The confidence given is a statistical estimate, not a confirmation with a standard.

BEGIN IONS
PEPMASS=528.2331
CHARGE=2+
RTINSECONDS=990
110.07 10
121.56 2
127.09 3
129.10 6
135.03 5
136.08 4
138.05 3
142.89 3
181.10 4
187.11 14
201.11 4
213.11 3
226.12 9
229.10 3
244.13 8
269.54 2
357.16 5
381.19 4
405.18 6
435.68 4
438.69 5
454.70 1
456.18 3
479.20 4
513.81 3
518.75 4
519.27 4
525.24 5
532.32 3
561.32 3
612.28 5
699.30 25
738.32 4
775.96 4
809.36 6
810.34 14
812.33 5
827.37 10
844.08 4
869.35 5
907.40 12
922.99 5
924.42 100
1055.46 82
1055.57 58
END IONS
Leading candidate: MPQSSGSHGPA, almost certain
Modified residues: none; Monoisotopic mass: 1054.4502 Da; Error: +1.4 ppm; Intensity explained: 70%; Cleavages seen: 8 of 10; Species: Homo sapiens; Stretches of unproven order: G6-S7, P10-A11
Fragment matches: imm H (110.07), y2 (187.11), a2 (201.11), y3-H2O (226.12), b2 (229.10), y3 (244.13), b3 (357.16), y4 (381.19), y9-H2O^2+ (405.18), y6 (525.24), y7 (612.28), y8 (699.30), y9-H2O (809.36), y9-NH3 (810.34), b8 (812.33), y9 (827.37), b9 (869.35), y10-NH3 (907.40), y10 (924.42), prec (1055.46)

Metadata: Taxon: Homo sapiens. The peptides were not produced by a protease digestion step. Acquisition instrument: Orbitrap Ascend.